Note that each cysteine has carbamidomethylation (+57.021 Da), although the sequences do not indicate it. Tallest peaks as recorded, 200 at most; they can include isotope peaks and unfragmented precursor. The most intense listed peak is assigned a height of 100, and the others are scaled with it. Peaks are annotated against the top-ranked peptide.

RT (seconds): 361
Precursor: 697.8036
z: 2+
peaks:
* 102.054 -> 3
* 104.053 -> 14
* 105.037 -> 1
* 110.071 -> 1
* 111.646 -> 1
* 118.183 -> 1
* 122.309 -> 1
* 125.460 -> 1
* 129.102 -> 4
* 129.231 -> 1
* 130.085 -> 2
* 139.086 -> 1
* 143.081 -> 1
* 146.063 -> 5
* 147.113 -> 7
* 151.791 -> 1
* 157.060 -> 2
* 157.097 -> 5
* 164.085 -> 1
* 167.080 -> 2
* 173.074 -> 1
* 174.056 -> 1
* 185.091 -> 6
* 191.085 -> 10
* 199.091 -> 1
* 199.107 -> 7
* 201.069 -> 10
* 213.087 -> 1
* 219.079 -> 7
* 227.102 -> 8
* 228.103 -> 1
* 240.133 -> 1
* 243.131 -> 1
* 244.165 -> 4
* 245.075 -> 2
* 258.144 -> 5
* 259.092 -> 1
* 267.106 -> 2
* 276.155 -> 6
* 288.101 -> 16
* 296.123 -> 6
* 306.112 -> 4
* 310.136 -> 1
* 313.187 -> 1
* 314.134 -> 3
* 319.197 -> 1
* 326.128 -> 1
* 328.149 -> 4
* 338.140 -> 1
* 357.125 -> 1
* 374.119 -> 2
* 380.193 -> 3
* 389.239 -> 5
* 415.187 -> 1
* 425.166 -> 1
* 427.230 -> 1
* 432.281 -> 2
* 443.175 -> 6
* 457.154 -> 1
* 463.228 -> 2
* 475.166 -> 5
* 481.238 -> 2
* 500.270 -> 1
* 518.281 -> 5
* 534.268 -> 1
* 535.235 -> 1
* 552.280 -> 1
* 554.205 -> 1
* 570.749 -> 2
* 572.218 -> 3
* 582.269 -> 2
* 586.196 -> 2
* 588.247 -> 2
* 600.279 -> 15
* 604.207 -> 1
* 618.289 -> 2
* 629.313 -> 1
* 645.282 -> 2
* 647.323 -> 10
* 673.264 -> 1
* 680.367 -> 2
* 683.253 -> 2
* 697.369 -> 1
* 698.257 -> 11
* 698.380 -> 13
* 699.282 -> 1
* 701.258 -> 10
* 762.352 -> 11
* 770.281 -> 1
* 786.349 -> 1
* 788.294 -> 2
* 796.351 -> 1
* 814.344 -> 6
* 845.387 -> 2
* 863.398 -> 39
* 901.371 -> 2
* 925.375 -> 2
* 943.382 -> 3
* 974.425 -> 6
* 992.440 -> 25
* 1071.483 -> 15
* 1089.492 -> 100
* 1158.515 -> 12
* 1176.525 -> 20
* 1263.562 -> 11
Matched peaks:
y1	147.113
y2	276.155
y3	389.239
y4	518.281
y5	647.323
y6	762.352
y7	863.398
y8	992.440
y9	1089.492
y10	1176.525
y11	1263.562
b2	219.079
b3	306.112
y1-H2O	129.102
y1-NH3	130.085
y2-H2O	258.144
y4-H2O	500.270
y5-H2O	629.313
y7-H2O	845.387
y8-H2O	974.425
y9-H2O	1071.483
y10-H2O	1158.515
b2-H2O	201.069
b3-H2O	288.101
a2	191.085
internal SP-CO	157.097
internal SP-H2O	167.080
internal SP	185.091
internal PE-CO	199.107
internal PE	227.102
internal EI	243.131
internal DE	245.075
internal EE	259.092
internal SPE-H2O	296.123
internal SPE	314.134
internal PET	328.149
internal DEE	374.119
internal PETD	443.175
internal ETDE	475.166
internal PETDE	572.218
internal PETDEE	701.258
immonium E	102.054
immonium M	104.053
internal PE M+1	228.103
ID: MSSPETDEEIEK (99%)
Modifications: none; Calculated monoisotopic mass: 1393.5919 Da; Precursor mass error: +0.5 ppm; Matched intensity: 77%; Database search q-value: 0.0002; Observed mass: 1393.593 Da; Order not fixed by the main ion series: none

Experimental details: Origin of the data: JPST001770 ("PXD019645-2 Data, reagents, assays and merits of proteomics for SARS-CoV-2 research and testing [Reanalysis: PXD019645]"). Digested with trypsin. Analysis was carried out on Orbitrap Fusion Lumos.